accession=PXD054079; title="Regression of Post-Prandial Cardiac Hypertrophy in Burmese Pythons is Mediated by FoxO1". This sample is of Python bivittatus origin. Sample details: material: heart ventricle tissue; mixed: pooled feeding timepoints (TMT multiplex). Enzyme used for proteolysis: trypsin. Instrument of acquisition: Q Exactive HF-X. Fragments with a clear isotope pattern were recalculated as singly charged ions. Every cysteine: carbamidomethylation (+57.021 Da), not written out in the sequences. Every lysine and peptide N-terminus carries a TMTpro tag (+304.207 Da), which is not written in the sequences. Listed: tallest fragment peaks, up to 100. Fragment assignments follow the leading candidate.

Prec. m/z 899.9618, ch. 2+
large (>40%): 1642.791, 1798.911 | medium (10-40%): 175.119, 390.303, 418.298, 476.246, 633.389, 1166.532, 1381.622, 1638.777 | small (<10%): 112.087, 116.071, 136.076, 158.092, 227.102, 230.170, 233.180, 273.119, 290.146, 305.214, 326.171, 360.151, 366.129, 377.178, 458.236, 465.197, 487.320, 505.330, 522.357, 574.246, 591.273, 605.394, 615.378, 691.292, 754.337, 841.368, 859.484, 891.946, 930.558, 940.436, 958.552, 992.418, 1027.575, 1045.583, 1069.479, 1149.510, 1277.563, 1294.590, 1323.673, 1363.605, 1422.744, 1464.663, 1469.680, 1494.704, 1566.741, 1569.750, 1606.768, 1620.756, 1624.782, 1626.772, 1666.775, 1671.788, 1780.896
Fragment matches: 112.087: Imm-R-NH3, 136.076: Imm-Y, 158.092: y_1-NH3, 175.119: y_1, 227.102: internal-PE, 273.119: y_2-NH3, 290.146: y_2, 305.214: cleaved tag, 326.171: internal-PEV, 360.151: y_3-NH3, 366.129: internal-SYD, 377.178: y_3, 390.303: a_1, 418.298: b_1, 458.236: y_4-H2O, 465.197: internal-VSYD, 476.246: y_4, 487.320: b_2-H2O, 505.330: b_2, 574.246: y_5-NH3, 591.273: y_5, 605.394: a_3, 615.378: b_3-H2O, 633.389: b_3, 691.292: internal-PEVSYD, 754.337: y_6, 841.368: y_7, 859.484: b_5, 930.558: a_6, 940.436: y_8, 958.552: b_6, 1027.575: b_7-H2O, 1045.583: b_7, 1069.479: y_9, 1149.510: y_10-NH3, 1166.532: y_10, 1277.563: y_11-NH3, 1294.590: y_11, 1323.673: b_9, 1363.605: y_12-H2O, 1381.622: y_12, 1422.744: b_10, 1798.911: precursor
Interpretation: ISQPEVSYDVSDR
ID confidence: high, 99%
Mods: only the fixed ones | Chemical formula: C71[13C]7H124N18[15N]2O28 | Theoretical neutral mass: 1797.9069 Da | Intensity explained: 69% | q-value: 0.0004 | Organism: Python bivittatus | Residues whose order the peaks leave open: none